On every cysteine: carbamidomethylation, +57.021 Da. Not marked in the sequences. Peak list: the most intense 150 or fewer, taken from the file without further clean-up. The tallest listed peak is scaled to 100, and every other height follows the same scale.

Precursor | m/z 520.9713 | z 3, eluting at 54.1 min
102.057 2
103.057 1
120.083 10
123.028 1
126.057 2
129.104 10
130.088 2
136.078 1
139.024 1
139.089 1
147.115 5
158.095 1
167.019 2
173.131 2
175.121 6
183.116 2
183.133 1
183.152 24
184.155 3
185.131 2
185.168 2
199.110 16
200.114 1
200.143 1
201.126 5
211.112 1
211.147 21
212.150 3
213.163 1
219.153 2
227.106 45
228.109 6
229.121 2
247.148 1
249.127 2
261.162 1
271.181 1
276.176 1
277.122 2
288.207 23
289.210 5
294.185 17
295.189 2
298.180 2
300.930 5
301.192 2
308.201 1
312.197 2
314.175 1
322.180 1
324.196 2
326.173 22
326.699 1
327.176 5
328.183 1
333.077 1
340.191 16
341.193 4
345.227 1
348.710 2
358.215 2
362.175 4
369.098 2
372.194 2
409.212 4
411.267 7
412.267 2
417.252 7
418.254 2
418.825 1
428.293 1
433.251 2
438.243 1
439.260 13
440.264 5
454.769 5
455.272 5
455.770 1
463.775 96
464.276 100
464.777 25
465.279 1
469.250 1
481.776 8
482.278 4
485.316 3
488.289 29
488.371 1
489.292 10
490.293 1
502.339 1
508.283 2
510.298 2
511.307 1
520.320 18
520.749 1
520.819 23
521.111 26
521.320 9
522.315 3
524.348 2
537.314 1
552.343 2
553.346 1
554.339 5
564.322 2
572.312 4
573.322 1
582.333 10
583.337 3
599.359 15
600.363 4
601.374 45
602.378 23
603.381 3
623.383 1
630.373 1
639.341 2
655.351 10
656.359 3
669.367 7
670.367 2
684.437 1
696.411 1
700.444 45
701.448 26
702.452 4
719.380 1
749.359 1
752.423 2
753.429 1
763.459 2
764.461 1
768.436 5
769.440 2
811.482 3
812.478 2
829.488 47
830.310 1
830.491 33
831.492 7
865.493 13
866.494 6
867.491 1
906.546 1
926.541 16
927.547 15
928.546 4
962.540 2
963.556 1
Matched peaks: 147.115 is y1; 294.185 is y2; 409.212 is y3; 508.283 is y4; 655.351 is y5; 328.183 is y5++; 768.436 is y6; 865.493 is y7; 433.251 is y7++; 962.540 is y8; 481.776 is y8++; 428.293 is b4; 485.316 is b5; 599.359 is b6; 696.411 is b7; 348.710 is b7++; 906.546 is b9; 129.104 is y1-H2O; 130.088 is y1-NH3; 276.176 is y2-H2O; 211.147 is b2-NH3; 298.180 is b3-NH3; 411.267 is b4-NH3; 582.333 is b6-NH3; 120.083 is immonium F; 212.150 is b2-NH3 isotope; 295.189 is y2 isotope; 412.267 is b4-NH3 isotope; 482.278 is y8++ isotope; 583.337 is b6-NH3 isotope; 600.363 is b6 isotope; 656.359 is y5 isotope; 769.440 is y6 isotope; 866.494 is y7 isotope; 867.491 is y7 2nd isotope
Proposed peptides:
1. KVSIGNPPIFVDFK (prob. 99%)
Modified residues: none
Theoretical neutral mass: 1559.8712 Da
Precursor error: +13.4 ppm
Share of listed intensity explained: 16%
Backbone bonds with an ion: 10 of 13
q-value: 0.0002
Source protein: Cell division protein DivIB (divIB, A0AAW9KDE2)
Residues: 197-210
Probable co-eluting peptide: LPEVLAELR/2 at m/z 520.32, with 175.121 is y1; 288.207 is y2; 340.191 is b3; 417.252 is y3; 439.260 is b4; 488.289 is y4; 552.343 is b5; 601.374 is y5; 623.383 is b6; 700.444 is y6; 752.423 is b7; 829.488 is y7; 926.541 is y8

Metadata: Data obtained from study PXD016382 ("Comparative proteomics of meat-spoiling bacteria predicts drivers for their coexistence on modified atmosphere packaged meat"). Conditions of this sample: material: bacterial cells; medium: meat simulation medium; time: exponential growth phase. The protein sample was treated with trypsin for digestion. Instrument: Q Exactive HF-X, HCD.